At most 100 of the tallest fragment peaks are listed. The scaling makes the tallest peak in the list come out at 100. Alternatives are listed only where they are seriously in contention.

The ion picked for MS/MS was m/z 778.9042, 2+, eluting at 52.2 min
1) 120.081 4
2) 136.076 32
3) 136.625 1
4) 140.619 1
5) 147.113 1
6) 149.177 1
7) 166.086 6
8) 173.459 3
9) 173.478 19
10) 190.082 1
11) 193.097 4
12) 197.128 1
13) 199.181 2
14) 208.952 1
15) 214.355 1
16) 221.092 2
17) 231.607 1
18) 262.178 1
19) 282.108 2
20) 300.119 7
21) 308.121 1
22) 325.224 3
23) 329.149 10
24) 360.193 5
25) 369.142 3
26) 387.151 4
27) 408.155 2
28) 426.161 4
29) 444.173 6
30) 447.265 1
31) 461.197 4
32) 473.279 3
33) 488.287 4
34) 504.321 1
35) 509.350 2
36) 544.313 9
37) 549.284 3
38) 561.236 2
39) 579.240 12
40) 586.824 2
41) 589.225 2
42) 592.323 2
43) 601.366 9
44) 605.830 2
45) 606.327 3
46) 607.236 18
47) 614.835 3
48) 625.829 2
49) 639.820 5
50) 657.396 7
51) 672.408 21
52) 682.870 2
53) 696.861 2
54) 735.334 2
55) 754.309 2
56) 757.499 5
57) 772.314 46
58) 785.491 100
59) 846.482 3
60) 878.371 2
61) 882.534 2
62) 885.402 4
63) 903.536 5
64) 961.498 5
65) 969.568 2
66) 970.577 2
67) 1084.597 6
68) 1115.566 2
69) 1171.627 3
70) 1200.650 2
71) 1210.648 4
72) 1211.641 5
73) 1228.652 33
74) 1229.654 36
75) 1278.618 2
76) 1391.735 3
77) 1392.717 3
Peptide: KPVYLAIPSDSGYF
Est. probability: 99%
Chemical formula: C75H109N15O21 | Intensity explained: 79% | Bonds covered: 11 of 13 | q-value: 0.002 | Neutral mass: 1555.794 Da | Termini: one end was not made by the enzyme | Stretches of unproven order: K1-V3
Fragment ions:
- 120.081: immonium F
- 136.076: immonium Y
- 166.086: y1
- 193.097: internal GY-28
- 197.128: internal PV
- 221.092: internal GY
- 282.108: internal PSD-18
- 300.119: internal PSD
- 308.121: internal SGY
- 325.224: b3
- 329.149: y2
- 360.193: internal PVY
- 387.151: internal PSDS
- 444.173: internal PSDSG
- 473.279: internal PVYL
- 488.287: b4
- 544.313: internal PVYLA
- 601.366: b5
- 605.830: b12-18^2
- 606.327: b12-17^2
- 607.236: internal PSDSGY
- 614.835: b12^2
- 657.396: internal PVYLAI
- 672.408: b6
- 754.309: y7-18
- 757.499: a7
- 772.314: y7
- 785.491: b7
- 882.534: b8
- 885.402: y8
- 969.568: b9
- 970.577: b9+i
- 1084.597: b10
- 1171.627: b11
- 1210.648: b12-18
- 1211.641: b12-17
- 1228.652: b12
- 1229.654: b12+i
- 1391.735: b13

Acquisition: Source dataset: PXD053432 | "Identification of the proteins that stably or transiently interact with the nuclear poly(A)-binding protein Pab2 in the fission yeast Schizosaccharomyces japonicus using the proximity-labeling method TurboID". Sampled organism(s): Schizosaccharomyces japonicus. The study asks which proteins stably or transiently associate with the nuclear poly(A)-binding protein Pab2 in fission yeast Schizosaccharomyces japonicus, as part of work on Pab2's role in centromeric heterochromatin. Biotinylated proteins from a strain expressing Pab2-TurboID were compared with those from the untagged parental strain. The sample: material: vegetative cells; genotype: Pab2-TurboID fusion; treatment: bait: Pab2-TurboID proximity labeling; extract: streptavidin enrichment of biotinylated proteins. Proteolytic enzyme: trypsin. Spectra were recorded on Orbitrap Fusion using HCD fragmentation.